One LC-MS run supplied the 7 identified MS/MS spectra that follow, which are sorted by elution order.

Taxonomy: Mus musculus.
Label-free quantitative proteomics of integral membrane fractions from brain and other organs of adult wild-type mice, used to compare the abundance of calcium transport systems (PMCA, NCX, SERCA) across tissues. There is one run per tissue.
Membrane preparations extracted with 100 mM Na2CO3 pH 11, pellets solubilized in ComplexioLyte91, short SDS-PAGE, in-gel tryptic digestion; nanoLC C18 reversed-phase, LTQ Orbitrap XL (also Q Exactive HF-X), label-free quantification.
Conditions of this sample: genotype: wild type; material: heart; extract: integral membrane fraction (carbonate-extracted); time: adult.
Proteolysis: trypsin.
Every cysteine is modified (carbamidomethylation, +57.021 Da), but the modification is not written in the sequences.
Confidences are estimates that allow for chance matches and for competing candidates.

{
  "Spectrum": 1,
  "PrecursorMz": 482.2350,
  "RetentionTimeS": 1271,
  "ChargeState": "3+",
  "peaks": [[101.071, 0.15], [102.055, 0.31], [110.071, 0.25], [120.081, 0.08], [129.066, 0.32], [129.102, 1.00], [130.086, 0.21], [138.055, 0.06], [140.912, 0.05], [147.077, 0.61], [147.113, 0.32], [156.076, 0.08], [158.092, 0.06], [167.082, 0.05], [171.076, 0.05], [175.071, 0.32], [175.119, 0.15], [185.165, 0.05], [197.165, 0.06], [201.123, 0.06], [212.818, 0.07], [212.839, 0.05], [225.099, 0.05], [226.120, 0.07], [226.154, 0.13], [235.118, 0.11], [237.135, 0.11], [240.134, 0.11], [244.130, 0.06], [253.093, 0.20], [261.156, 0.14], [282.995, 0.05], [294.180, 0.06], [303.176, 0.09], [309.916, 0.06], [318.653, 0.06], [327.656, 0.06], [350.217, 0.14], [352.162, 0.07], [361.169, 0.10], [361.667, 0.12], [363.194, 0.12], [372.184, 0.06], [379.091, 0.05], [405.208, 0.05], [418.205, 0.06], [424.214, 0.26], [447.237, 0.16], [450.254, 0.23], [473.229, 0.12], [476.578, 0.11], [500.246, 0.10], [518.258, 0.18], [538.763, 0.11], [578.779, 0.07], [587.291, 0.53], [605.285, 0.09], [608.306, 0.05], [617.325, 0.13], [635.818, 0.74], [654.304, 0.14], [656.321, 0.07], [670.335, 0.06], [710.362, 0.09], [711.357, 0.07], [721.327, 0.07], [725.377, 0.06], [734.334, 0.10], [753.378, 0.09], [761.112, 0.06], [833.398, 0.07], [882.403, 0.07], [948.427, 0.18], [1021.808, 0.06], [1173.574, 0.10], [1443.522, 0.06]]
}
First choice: SSPPKDSEVEQNK (prob. 0.99)
Annotated peaks: 129.102 y1-H2O; 635.818 y11++; 147.077 a2; 587.291 y10++; 147.113 y1; 175.071 b2; 102.055 imm E; 424.214 y11+++; 130.086 y1-NH3; 948.427 y8; 518.258 y4; 101.071 imm Q; 261.156 y2; 617.325 y5; 240.134 b5-H2O++; 538.763 y9++; 500.246 y4-H2O; 1173.574 y10; 578.779 y10-NH3++; 833.398 y7; 656.321 int. PKDSEV; 372.184 y3-NH3; 244.130 a3

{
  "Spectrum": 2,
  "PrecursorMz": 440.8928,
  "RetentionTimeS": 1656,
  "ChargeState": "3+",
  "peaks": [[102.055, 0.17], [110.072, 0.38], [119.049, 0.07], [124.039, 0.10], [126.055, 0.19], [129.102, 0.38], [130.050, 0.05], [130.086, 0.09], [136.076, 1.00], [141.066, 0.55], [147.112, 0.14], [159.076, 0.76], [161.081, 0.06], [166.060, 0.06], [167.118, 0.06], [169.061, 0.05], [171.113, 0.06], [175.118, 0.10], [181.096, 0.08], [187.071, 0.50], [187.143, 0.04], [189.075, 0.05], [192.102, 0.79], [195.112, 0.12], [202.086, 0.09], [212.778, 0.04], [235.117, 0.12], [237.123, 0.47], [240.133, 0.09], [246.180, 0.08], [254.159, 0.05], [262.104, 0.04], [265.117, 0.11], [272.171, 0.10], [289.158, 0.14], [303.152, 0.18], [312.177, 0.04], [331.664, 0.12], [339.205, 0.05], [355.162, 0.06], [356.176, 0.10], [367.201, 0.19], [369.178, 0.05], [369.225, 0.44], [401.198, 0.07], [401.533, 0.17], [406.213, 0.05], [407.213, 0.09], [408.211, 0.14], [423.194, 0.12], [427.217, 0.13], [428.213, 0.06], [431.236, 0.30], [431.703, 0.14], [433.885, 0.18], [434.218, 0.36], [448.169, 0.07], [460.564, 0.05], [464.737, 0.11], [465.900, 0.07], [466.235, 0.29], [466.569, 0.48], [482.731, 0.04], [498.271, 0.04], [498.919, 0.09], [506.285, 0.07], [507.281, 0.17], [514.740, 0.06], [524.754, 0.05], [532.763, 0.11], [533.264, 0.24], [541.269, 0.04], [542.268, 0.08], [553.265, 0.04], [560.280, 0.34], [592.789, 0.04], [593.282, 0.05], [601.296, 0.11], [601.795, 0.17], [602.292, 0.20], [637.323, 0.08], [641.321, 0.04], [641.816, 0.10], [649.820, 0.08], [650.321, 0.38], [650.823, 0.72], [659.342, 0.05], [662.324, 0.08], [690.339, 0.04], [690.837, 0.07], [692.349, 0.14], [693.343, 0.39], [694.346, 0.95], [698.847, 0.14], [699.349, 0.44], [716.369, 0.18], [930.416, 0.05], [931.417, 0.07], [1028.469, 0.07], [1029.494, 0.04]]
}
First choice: [-17.0265]-QKVEHGVEGAQR (prob. 0.99)
Annotated peaks: 699.349 y7-NH3; 110.072 imm H; 560.280 y5; 431.236 y4; 716.369 y7; 303.152 b5++; 102.055 imm E; 427.217 y8++; 331.664 b6++; 532.763 y10-NH3++; 175.118 y1; 240.133 b2; 662.324 b6; 542.268 y5-H2O; 659.342 y6; 930.416 b9-NH3; 339.205 b3; 482.731 y9-H2O++; 541.269 y10++

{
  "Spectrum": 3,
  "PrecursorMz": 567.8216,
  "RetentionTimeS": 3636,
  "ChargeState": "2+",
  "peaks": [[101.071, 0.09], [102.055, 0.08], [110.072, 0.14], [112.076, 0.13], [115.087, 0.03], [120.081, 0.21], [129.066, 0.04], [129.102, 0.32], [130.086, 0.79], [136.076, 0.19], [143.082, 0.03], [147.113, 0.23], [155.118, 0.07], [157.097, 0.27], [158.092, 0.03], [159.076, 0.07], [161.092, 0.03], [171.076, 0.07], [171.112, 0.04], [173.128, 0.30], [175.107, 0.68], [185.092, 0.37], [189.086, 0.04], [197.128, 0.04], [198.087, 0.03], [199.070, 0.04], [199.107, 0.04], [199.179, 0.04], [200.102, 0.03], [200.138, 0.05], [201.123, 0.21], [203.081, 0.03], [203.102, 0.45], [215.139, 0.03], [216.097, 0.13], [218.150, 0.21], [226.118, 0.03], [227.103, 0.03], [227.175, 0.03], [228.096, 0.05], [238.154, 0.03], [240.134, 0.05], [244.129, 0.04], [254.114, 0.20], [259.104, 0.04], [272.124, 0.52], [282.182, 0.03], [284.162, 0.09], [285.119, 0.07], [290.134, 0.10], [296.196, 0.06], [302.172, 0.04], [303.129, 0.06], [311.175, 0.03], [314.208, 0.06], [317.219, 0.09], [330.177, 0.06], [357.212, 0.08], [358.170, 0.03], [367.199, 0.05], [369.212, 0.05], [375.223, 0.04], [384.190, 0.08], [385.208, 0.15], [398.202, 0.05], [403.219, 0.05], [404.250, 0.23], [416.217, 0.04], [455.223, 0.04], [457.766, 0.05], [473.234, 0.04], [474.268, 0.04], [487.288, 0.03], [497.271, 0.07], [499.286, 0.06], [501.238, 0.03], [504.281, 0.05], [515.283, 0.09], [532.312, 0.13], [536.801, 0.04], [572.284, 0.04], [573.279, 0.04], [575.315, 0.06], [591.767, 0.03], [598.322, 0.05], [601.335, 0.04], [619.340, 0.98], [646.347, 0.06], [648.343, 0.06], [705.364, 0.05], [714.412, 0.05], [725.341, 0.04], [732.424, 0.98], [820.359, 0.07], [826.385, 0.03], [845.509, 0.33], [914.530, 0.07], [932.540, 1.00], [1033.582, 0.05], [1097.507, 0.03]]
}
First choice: TTSAKTGEIVK (prob. 0.90)
Annotated peaks: 932.540 y9; 130.086 y1-NH3; 175.107 a2; 272.124 b3-H2O; 203.102 b2; 185.092 b2-H2O; 845.509 y8; 129.102 y1-H2O; 147.113 y1; 290.134 b3; 102.055 imm E; 914.530 y9-H2O; 1033.582 y10; 457.766 y9-H2O++; 416.217 int. KTGE

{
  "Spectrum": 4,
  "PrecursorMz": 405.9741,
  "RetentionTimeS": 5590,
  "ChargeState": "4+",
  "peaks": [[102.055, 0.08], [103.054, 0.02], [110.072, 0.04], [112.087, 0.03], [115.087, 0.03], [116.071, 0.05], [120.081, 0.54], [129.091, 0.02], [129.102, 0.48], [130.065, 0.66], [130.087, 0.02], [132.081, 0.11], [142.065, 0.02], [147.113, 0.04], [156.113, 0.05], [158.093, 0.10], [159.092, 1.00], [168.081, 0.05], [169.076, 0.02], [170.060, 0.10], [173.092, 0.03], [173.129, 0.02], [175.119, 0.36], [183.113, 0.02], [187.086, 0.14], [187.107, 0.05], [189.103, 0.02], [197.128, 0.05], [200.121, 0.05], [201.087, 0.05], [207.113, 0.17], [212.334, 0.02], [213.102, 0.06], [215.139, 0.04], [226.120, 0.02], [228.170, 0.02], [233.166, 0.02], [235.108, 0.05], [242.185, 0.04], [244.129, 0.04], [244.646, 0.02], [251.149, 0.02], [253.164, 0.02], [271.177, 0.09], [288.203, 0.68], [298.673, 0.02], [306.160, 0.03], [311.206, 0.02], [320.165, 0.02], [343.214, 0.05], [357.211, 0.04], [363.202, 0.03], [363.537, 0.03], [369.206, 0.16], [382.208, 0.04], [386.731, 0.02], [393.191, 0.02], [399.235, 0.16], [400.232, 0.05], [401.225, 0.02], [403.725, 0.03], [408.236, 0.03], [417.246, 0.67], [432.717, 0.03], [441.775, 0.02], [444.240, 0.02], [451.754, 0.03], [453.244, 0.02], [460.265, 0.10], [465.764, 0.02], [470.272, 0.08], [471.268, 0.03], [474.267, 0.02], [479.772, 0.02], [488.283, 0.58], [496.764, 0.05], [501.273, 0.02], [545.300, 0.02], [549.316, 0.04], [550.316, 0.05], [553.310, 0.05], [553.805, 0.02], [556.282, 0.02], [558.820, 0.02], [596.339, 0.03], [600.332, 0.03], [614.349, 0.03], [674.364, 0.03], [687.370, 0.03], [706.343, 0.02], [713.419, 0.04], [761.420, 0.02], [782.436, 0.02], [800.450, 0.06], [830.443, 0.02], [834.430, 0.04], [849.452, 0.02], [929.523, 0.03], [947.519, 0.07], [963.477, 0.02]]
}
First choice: LKDKEVSFWAELR (prob. 0.98)
Annotated peaks: 159.092 imm W; 288.203 y2; 417.246 y3; 488.283 y4; 120.081 imm F; 175.119 y1; 207.113 int. SF-CO; 399.235 y3-H2O; 158.093 y1-NH3; 271.177 y2-NH3; 102.055 imm E; 470.272 y4-H2O; 947.519 b8; 800.450 b7; 201.087 int. AE; 187.107 int. VS; 235.108 int. SF; 200.121 y3-H2O++; 357.211 b3; 713.419 b6; 242.185 b2; 244.129 int. KD; 596.339 b5-H2O; 112.087 imm R-NH3; 173.092 int. AE-CO; 614.349 b5; 674.364 y5; 244.646 y4++; 474.267 b8++; 782.436 b7-H2O; 298.673 b5-H2O++

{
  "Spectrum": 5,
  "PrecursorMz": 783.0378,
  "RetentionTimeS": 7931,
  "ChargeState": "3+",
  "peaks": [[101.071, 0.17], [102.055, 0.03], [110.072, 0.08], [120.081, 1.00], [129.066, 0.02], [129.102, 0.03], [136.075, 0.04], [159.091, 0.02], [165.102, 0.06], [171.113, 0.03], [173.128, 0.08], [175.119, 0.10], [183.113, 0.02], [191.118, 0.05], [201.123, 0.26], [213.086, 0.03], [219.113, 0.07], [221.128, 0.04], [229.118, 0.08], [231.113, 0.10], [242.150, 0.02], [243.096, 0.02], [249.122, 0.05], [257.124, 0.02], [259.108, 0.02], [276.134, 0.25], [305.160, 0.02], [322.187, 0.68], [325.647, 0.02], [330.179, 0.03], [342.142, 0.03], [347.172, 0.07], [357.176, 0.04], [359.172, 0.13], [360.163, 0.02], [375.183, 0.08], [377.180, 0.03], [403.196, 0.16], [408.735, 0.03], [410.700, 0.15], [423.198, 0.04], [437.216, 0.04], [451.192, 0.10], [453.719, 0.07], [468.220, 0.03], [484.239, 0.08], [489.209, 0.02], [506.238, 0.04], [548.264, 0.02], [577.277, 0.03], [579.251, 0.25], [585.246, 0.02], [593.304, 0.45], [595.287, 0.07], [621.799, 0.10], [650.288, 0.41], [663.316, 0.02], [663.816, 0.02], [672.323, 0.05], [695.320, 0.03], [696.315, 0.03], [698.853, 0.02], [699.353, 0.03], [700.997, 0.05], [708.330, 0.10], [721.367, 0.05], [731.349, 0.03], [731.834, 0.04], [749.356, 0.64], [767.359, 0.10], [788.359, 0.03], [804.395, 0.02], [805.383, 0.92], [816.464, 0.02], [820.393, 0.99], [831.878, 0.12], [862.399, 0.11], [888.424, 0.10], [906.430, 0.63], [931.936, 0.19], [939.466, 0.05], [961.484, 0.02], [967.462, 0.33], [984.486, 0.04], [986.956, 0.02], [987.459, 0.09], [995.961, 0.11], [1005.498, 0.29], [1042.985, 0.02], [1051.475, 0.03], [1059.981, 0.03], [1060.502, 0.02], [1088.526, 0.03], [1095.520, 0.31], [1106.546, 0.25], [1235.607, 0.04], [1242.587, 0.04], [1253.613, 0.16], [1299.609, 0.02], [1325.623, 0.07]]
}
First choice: DLQQSIEAASDEEDLRWWR (prob. 0.90)
Annotated peaks: 201.123 a2; 931.936 y15++; 101.071 imm Q; 831.878 y13++; 995.961 y16++; 175.119 y1; 767.359 y12++; 888.424 y14++; 987.459 y16-NH3++; 229.118 b2; 595.287 y8++; 731.834 y11++; 357.176 b3; 1059.981 y17++; 696.315 y10++; 408.735 y5++; 1051.475 y17-NH3++; 102.055 imm E; 816.464 y5; 159.091 imm W; 986.956 y16-H2O++

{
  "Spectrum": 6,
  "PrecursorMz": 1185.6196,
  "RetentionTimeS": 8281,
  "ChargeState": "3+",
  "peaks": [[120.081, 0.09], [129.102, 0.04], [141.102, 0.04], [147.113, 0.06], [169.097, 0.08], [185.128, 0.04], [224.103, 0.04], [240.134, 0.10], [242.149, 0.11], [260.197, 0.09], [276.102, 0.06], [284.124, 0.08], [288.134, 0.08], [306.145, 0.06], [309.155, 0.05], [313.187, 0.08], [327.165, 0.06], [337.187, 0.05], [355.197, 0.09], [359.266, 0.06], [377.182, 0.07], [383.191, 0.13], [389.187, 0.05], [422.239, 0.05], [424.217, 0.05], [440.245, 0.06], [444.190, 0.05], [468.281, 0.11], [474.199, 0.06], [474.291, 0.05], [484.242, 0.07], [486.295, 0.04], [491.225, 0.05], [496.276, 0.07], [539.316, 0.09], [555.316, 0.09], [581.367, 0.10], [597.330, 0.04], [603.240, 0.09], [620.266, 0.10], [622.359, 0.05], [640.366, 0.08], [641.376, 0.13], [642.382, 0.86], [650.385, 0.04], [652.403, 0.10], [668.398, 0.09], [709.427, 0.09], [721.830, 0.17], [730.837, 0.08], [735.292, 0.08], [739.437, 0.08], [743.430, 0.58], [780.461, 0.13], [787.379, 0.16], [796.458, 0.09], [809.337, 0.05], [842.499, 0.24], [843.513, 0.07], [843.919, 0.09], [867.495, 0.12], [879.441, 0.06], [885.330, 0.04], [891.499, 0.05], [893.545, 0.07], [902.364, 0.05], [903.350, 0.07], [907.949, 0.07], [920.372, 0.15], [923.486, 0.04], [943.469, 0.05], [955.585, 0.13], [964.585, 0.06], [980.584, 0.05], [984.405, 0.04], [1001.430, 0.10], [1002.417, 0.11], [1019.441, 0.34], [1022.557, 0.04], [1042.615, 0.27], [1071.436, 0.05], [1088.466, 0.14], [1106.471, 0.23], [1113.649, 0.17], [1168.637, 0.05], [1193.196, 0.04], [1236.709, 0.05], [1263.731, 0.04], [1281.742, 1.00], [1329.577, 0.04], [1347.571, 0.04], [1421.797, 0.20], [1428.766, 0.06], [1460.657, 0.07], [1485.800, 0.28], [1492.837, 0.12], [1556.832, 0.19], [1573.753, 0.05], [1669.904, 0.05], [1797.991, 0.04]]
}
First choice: ASFANEDGQVSPGSLLLAGAIAGM[+15.9949]PAASLVTPADVIK (prob. 0.99)
Annotated peaks: 1281.742 y13; 642.382 y6; 743.430 y7; 1019.441 b10; 1485.800 y15; 1042.615 y10; 842.499 y8; 1106.471 b11; 1421.797 y15-CH4SO; 1556.832 y16; 1113.649 y11; 920.372 b9; 1088.466 b11-H2O; 641.376 y13++; 383.191 int. PADV; 955.585 y9; 1492.837 y16-CH4SO; 242.149 int. LAG; 1002.417 b10-NH3; 468.281 int. PGSLL; 240.134 int. PAA; 620.266 b6; 581.367 int. PGSLLL; 1001.430 b10-H2O; 539.316 int. PAASLV; 603.240 b6-NH3; 120.081 imm F; 355.197 int. PGSL; 260.197 y2; 735.292 b7; 313.187 int. LAGA; 284.124 int. PAD; 169.097 int. PA; 288.134 b3-H2O; 903.350 b9-NH3; 1460.657 b15; 377.182 b4; 496.276 int. PADVI; 147.113 y1; 306.145 b3; 474.199 b5-NH3; 1428.766 y14; 276.102 int. AGM[+15.9949]; 327.165 int. PAAS; 359.266 y3; 474.291 y4; 1669.904 y17; 902.364 b9-H2O; 389.187 int. IAGM[+15.9949]; 491.225 b5; 1573.753 b16; 1797.991 y19; 141.102 int. PA-CO; 1347.571 b14; 129.102 y1-H2O; 1329.577 b14-H2O; 1263.731 y13-H2O; 185.128 int. LA

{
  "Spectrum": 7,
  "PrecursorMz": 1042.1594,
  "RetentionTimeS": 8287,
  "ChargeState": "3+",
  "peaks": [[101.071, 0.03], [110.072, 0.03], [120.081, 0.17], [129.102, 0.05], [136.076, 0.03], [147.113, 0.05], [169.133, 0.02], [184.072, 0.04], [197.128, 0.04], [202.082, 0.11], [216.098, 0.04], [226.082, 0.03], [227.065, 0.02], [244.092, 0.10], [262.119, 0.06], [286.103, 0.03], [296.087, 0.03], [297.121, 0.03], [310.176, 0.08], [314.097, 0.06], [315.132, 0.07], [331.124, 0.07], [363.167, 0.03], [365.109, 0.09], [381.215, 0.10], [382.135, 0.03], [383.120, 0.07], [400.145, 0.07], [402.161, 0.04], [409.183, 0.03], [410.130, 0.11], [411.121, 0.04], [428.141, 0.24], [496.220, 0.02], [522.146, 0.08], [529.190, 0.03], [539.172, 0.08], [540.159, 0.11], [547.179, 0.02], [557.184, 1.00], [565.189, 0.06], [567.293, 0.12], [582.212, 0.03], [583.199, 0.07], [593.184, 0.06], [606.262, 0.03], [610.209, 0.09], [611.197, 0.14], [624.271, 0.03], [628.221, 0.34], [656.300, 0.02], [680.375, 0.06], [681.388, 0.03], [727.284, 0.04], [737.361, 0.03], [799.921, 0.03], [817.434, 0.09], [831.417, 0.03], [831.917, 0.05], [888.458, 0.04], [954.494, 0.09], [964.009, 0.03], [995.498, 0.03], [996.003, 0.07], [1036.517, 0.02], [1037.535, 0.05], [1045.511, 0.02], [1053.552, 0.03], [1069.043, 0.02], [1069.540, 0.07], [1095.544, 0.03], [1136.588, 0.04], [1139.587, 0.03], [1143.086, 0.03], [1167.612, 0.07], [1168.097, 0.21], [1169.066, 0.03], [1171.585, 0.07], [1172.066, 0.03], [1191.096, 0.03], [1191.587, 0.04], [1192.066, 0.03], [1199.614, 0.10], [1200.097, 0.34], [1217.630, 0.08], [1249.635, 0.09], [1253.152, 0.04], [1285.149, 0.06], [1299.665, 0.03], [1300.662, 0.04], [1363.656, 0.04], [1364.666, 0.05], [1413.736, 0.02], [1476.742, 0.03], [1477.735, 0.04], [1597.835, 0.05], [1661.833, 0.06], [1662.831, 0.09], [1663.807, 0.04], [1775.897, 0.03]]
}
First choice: [-17.0265]-QDSNEAVGGFFSQIGQLYM[+15.9949]VHHLWAYK (prob. 0.99)
Annotated peaks: 557.184 b5; 628.221 b6; 428.141 b4; 120.081 imm F; 611.197 b6-NH3; 567.293 y4; 540.159 b5-NH3; 410.130 b4-H2O; 202.082 int. SN; 381.215 y3; 244.092 int. NE; 954.494 y7; 610.209 b6-H2O; 817.434 y6; 1662.831 y13 M+1; 310.176 y2; 539.172 b5-H2O; 996.003 y16++ M+1; 400.145 a4; 315.132 int. NEA; 331.124 int. SNE; 262.119 int. GGF; 680.375 y5; 314.097 b3; 1661.833 y13; 129.102 y1-H2O; 1364.666 y10 M+1; 1597.835 y13-CH4SO; 147.113 y1; 831.917 y13++ M+1; 727.284 b7; 216.098 int. SQ; 1363.656 y10; 1300.662 y10-CH4SO M+1; 402.161 int. SNEA; 1477.735 y11 M+1; 184.072 int. SN-H2O; 831.417 y13++; 110.072 imm H; 1053.552 y8; 529.190 a5; 226.082 int. NE-H2O; 995.498 y16++; 296.087 b3-H2O; 1299.665 y10-CH4SO; 363.167 int. FSQ; 101.071 imm Q; 136.076 imm Y; 297.121 int. NEA-H2O; 1476.742 y11; 286.103 a3; 227.065 b2; 1069.043 y17++